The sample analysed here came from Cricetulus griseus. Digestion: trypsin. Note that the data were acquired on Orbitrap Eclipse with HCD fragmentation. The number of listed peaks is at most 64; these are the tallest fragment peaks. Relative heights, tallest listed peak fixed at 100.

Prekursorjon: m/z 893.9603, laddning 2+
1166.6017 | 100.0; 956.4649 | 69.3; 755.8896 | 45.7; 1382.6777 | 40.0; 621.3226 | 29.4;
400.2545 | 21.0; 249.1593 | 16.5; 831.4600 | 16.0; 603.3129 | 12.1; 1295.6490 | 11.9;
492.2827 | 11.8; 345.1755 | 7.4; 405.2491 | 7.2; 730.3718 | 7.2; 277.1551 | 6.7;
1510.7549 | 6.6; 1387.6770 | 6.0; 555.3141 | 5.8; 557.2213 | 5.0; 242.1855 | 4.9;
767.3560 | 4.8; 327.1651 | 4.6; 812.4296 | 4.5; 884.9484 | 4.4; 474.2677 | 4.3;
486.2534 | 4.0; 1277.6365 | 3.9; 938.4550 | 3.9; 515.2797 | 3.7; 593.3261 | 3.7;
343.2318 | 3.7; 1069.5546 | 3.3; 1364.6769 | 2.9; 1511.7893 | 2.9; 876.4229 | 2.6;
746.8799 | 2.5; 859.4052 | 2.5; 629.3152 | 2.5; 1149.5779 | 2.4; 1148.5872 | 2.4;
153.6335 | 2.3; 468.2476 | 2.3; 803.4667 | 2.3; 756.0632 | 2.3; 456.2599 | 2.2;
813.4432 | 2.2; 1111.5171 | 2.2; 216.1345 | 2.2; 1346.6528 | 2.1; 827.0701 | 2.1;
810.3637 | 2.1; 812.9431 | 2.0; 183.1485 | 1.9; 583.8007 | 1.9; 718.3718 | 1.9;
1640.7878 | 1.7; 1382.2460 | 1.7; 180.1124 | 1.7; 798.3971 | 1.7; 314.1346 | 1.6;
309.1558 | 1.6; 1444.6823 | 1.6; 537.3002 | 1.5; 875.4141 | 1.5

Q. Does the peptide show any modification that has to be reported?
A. No.

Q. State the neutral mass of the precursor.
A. With 1.00728 as the proton mass, (m/z − 1.00728) × 2 = 1785.906 Da.

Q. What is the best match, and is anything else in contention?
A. YLKSEPIPETNDGPVK
Probability: 0.99
Other candidates: none

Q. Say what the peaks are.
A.
m/z 216.1345: internal-KS
m/z 242.1855: internal-LK
m/z 249.1593: a2
m/z 277.1551: b2
m/z 314.1346: internal-SEP
m/z 327.1651: internal-KSE-H2O
m/z 343.2318: y3
m/z 345.1755: internal-KSE
m/z 400.2545: y4
m/z 405.2491: b3
m/z 474.2677: b4-H2O
m/z 492.2827: b4
m/z 515.2797: y5
m/z 557.2213: internal-PETND
m/z 583.8007: y11 2+
m/z 593.3261: a5
m/z 603.3129: b5-H2O
m/z 621.3226: b5
m/z 629.3152: y6
m/z 718.3718: b6
m/z 730.3718: y7
m/z 746.8799: y14-H2O 2+
m/z 755.8896: y14 2+
m/z 803.4667: a7
m/z 812.4296: y15 2+
m/z 813.4432: b7-H2O
m/z 831.4600: b7
m/z 859.4052: y8
m/z 884.9484: parent-H2O 2+
m/z 938.4550: y9-H2O
m/z 956.4649: y9
m/z 1069.5546: y10
m/z 1148.5872: y11-H2O
m/z 1149.5779: y11-NH3
m/z 1166.6017: y11
m/z 1277.6365: y12-H2O
m/z 1295.6490: y12
m/z 1364.6769: y13-H2O
m/z 1382.6777: y13
m/z 1387.6770: b12
m/z 1444.6823: b13
m/z 1510.7549: y14
m/z 1640.7878: b15

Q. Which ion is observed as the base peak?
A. Peak at m/z 1166.6017, assigned y11: the last 11 residues (PIPETNDGPVK), charge 1+.